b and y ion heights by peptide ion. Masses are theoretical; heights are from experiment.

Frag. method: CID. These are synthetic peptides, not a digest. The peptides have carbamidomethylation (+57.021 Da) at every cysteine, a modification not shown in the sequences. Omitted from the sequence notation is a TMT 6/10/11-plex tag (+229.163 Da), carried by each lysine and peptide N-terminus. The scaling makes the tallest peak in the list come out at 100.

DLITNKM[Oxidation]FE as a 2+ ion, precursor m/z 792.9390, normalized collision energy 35
[345.20,100] [b1+];
[458.28,25] [b2+];
[571.37,38] [b3+];
[572.36,38] [b6++];
[645.88,38] [b7++];
[719.41,50] [b8++];
[1014.51,25] [y6+];
[1127.60,12] [y7+];
[1240.68,75] [y8+]

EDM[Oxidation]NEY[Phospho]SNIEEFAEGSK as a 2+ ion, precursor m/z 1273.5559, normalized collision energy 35
[359.21,4] [b1+];
[376.28,16] [y1+];
[463.31,15] [y2+];
[474.24,100] [b2+];
[520.33,86] [y3+];
[563.28,1] [y8++];
[619.83,3] [y9++];
[621.28,45] [b3+];
[649.37,46] [y4+];
[720.41,64] [y5+];
[735.32,59] [b4+];
[841.88,2] [y12++];
[864.36,31] [b5+];
[867.48,92] [y6+];
[906.40,13] [y13++];
[963.42,6] [y14++];
[996.52,85] [y7+];
[1036.94,3] [y15++];
[1094.45,1] [y16++];
[1107.39,48] [b6+];
[1125.56,98] [y8+];
[1194.42,49] [b7+];
[1238.65,48] [y9+];
[1308.47,20] [b8+];
[1352.69,31] [y10+];
[1421.55,56] [b9+];
[1439.72,43] [y11+];
[1550.59,36] [b10+];
[1679.63,41] [b11+];
[1682.75,35] [y12+];
[1811.79,5] [y13+];
[1826.70,26] [b12+];
[1897.74,20] [b13+];
[1925.84,14] [y14+]

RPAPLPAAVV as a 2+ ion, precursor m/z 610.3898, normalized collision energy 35
[217.15,1] [y2+];
[382.75,2] [b5++];
[386.27,3] [b1+];
[431.28,4] [b6++];
[456.28,4] [y5+];
[466.80,10] [b7++];
[502.32,81] [b8++];
[551.85,100] [b9++];
[554.36,2] [b3+];
[737.46,1] [y8+];
[764.50,11] [b5+];
[834.51,2] [y9+];
[932.59,2] [b7+];
[1003.62,8] [b8+];
[1102.69,1] [b9+]

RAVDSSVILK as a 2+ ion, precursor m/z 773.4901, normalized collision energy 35
[376.28,20] [y1+];
[386.27,6] [b1+];
[457.31,2] [b2+];
[489.36,14] [y2+];
[529.31,3] [b8++];
[556.38,5] [b3+];
[585.86,4] [b9++];
[602.44,9] [y3+];
[671.40,100] [b4+];
[701.51,4] [y4+];
[758.44,7] [b5+];
[788.54,3] [y5+];
[845.47,3] [b6+];
[875.58,100] [y6+];
[944.54,6] [b7+];
[990.60,5] [y7+];
[1057.62,9] [b8+];
[1089.67,3] [y8+];
[1160.71,10] [y9+];
[1170.70,16] [b9+]

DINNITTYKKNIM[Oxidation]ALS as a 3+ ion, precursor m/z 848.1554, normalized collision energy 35
[345.20,25] [b1+];
[686.37,50] [b4+];
[761.44,25] [b9++];
[771.46,25] [y9++];
[799.45,50] [b5+];
[821.98,100] [y10++];
[872.51,25] [y11++];
[940.07,25] [b10++];
[1043.09,25] [y14++];
[1053.63,50] [b12++];
[1099.63,50] [y15++];
[1162.67,75] [b14++]